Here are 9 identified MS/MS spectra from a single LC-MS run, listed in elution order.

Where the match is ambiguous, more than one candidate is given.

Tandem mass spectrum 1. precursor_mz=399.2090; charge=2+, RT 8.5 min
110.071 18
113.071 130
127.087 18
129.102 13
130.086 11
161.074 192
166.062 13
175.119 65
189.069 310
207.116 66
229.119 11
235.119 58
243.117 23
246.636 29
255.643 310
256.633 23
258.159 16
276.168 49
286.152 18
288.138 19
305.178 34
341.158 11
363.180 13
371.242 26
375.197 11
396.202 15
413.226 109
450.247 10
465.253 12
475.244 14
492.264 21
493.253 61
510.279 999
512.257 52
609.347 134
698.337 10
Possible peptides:
1. GMVPHTR | 99%
Elemental formula: C33H56N12O9S
Fragment annotation: 175.12 = y1 | 276.17 = y2 | 413.23 = y3 | 510.28 = y4 | 255.64 = y4 2+ | 609.35 = y5 | 305.18 = y5 2+ | 189.07 = b2 | 288.14 = b3 | 258.16 = y2-H2O | 396.20 = y3-NH3 | 492.26 = y4-H2O | 493.25 = y4-NH3 | 246.64 = y4-H2O 2+ | 161.07 = a2 | 235.12 = PH internal | 110.07 = immonium H

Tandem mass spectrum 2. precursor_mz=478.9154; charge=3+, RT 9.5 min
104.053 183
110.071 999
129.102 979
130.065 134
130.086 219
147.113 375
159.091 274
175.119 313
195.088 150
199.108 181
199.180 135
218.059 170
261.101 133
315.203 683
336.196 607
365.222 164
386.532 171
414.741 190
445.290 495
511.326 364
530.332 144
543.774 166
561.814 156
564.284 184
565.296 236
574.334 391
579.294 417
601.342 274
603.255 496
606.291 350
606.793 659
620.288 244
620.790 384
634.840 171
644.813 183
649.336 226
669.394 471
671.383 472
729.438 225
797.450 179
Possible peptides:
1. HGLHEEVRQAMK | 99%
Elemental formula: C60H99N21O18S
Fragment annotation: 147.11 = y1 | 564.28 = y9 2+ | 649.34 = y11 2+ | 195.09 = b2 | 543.77 = b9 2+ | 579.29 = b10 2+ | 644.81 = b11 2+ | 129.10 = y1-H2O | 130.09 = y1-NH3 | 104.05 = immonium M | 110.07 = immonium H
Looks chimeric with: AMREDWAKNHPEAAKR, 4+, precursor 478.24. Ions: 175.12 = y1 | 445.29 = y4 | 574.33 = y5 | 603.26 = b5 | 671.38 = y6

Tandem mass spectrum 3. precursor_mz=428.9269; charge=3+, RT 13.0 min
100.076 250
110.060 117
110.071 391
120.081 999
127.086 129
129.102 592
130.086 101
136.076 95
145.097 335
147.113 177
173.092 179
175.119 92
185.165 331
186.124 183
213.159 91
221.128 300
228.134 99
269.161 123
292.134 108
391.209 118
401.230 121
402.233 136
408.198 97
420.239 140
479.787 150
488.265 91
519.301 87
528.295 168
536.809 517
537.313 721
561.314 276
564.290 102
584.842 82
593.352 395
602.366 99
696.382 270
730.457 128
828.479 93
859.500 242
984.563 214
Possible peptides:
1. VLNVEKARLDK | 99%
Elemental formula: C56H101N17O17
Fragment annotation: 147.11 = y1 | 602.37 = y5 | 730.46 = y6 | 859.50 = y7 | 479.79 = y8 2+ | 536.81 = y9 2+ | 593.35 = y10 2+ | 213.16 = b2 | 129.10 = y1-H2O | 130.09 = y1-NH3 | 528.30 = y9-NH3 2+ | 584.84 = y10-NH3 2+ | 561.31 = b10-NH3 2+ | 185.17 = a2

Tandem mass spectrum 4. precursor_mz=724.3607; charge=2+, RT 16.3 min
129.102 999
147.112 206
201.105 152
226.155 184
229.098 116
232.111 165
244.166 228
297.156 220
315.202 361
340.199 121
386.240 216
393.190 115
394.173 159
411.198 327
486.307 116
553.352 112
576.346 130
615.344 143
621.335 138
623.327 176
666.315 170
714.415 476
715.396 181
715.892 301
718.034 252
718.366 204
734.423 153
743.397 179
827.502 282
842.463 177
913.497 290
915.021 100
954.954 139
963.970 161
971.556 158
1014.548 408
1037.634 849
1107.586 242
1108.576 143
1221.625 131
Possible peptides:
1. SDCKTAVDLEAPAK | 99%
Elemental formula: C60H102N16O23S
Fragment annotation: 147.11 = y1 | 315.20 = y3 | 386.24 = y4 | 743.40 = y7 | 842.46 = y8 | 913.50 = y9 | 1014.55 = y10 | 623.33 = y12 2+ | 129.10 = y1-H2O

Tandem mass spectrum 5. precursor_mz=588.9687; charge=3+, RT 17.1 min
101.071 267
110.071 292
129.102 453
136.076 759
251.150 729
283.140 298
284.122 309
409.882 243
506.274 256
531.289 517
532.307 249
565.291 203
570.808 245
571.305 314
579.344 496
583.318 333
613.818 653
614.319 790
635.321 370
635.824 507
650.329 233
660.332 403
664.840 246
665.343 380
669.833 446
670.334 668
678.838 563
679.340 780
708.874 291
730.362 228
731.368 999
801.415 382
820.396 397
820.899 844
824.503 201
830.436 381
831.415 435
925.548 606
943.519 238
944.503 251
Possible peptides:
1. YGQNSSGKLVAEGVEAR | 90%
Elemental formula: C74H121N23O27
Fragment annotation: 531.29 = y5 | 660.33 = y6 | 731.37 = y7 | 830.44 = y8 | 943.52 = y9 | 708.87 = y14 2+ | 801.42 = y16 2+ | 101.07 = immonium Q | 136.08 = immonium Y

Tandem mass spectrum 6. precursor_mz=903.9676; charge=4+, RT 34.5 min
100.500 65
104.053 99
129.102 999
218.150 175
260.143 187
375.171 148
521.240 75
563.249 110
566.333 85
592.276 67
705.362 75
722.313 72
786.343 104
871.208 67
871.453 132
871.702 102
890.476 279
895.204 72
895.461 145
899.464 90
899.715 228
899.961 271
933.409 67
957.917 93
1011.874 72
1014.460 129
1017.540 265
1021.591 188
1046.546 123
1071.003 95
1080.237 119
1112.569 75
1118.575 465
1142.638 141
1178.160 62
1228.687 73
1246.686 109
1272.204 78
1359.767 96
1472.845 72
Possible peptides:
1. MKDTSPSADHSTANQGNTALILIDLKGKLAGMDAK | 99%
Elemental formula: C152H258N44O53S2
Fragment annotation: 218.15 = y2 | 521.24 = y5 | 592.28 = y6 | 705.36 = y7 | 890.48 = y9 | 566.33 = y11 2+ | 1246.69 = y12 | 1359.77 = y13 | 1472.85 = y14 | 1021.59 = y20 2+ | 1142.64 = y22 2+ | 1178.16 = y23 2+ | 1228.69 = y24 2+ | 1272.20 = y25 2+ | 1017.54 = y30 3+ | 1046.55 = y31 3+ | 1080.24 = y32 3+ | 1118.58 = y33 3+ | 871.21 = y34 4+ | 260.14 = b2 | 375.17 = b3 | 563.25 = b5 | 933.41 = b9 | 722.31 = b14 2+ | 786.34 = b15 2+ | 957.92 = b19 2+ | 1014.46 = b20 2+ | 1071.00 = b21 2+ | 129.10 = y1-H2O | 899.46 = p-H2O 4+ | 899.72 = p-NH3 4+ | 104.05 = immonium M | 871.45 = y34 4+ isotope | 871.70 = y34 4+ 2nd isotope | 899.96 = p-NH3 4+ isotope

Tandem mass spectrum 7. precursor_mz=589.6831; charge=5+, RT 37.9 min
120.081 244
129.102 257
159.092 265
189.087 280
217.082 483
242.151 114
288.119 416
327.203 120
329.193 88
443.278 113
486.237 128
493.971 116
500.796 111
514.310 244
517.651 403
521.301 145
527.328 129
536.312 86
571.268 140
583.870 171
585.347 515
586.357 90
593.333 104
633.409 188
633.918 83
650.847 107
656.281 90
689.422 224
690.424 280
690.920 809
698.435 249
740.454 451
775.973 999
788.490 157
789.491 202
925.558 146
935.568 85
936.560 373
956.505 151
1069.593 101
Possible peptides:
1. EKVENEHDWSGFWDNADGEVLKLAR | 90%
Elemental formula: C130H190N36O43
Fragment annotation: 443.28 = y8 2+ | 500.80 = y9 2+ | 536.31 = y10 2+ | 593.33 = y11 2+ | 650.85 = y12 2+ | 656.28 = b11 2+ | 120.08 = immonium F | 159.09 = immonium W
Looks chimeric with: SEAVDVLKNILAGKGPR, 3+, precursor 589.68. Ions: 217.08 = b2 | 288.12 = b3 | 329.19 = y3 | 514.31 = y5 | 585.35 = y6 | 698.44 = y7 | 925.56 = y9 | 956.51 = b9 | 1069.59 = b10

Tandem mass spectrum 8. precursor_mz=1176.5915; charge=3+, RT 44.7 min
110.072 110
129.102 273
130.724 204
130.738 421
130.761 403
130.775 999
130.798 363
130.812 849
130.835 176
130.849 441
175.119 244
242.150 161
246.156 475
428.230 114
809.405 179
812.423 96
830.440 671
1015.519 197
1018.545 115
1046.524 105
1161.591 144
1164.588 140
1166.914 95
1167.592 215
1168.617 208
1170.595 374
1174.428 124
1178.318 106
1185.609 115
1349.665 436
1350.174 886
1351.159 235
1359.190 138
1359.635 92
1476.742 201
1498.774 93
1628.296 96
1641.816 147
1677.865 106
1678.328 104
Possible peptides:
1. IQWMPRPIISCANTVAENMGIRTDSPLASEAR | 90%
Elemental formula: C150H247N45O47S3
Fragment annotation: 175.12 = y1 | 246.16 = y2 | 830.44 = y8 | 1046.52 = y10 | 809.41 = y15 2+ | 242.15 = b2 | 428.23 = b3 | 812.42 = b6 | 1349.67 = b24 2+ | 1641.82 = b30 2+ | 1350.17 = y26-NH3 2+ | 1476.74 = y28-NH3 2+ | 1170.60 = p-H2O 3+

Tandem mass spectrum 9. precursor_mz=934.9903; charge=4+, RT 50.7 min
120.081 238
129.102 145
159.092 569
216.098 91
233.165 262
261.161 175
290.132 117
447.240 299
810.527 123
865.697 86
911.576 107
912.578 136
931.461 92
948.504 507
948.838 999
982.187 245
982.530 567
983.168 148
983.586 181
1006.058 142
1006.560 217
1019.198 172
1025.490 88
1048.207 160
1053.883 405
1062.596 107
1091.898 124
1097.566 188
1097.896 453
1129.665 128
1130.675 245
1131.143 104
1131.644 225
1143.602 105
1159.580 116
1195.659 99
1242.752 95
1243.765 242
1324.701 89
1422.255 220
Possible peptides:
1. LFWMSQTPVEQEHIINAFSFELGKVTRPYIR | 90%
Elemental formula: C174H262N44O46S
Fragment annotation: 1006.06 = y17 2+ | 1062.60 = y18 2+ | 1131.14 = y19 2+ | 1195.66 = y20 2+ | 1422.26 = y24 2+ | 948.50 = y24 3+ | 982.19 = y25 3+ | 1053.88 = y27 3+ | 1097.57 = y28 3+ | 1159.58 = y29 3+ | 261.16 = b2 | 447.24 = b3 | 233.17 = a2 | 216.10 = SQ internal | 120.08 = immonium F | 159.09 = immonium W | 948.84 = y24 3+ isotope | 982.53 = y25 3+ isotope | 1006.56 = y17 2+ isotope | 1097.90 = y28 3+ isotope | 1131.64 = y19 2+ isotope

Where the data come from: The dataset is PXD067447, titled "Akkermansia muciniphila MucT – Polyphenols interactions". Sample origin: Akkermansia muciniphila ATCC BAA-835. Experimental condition: strain: MucT (ATCC BAA-835); material: cells; medium: basal medium; treatment: vehicle control; time: 21 h. Protease for the digest: trypsin. Data were collected with HCD fragmentation on Orbitrap Exploris 480.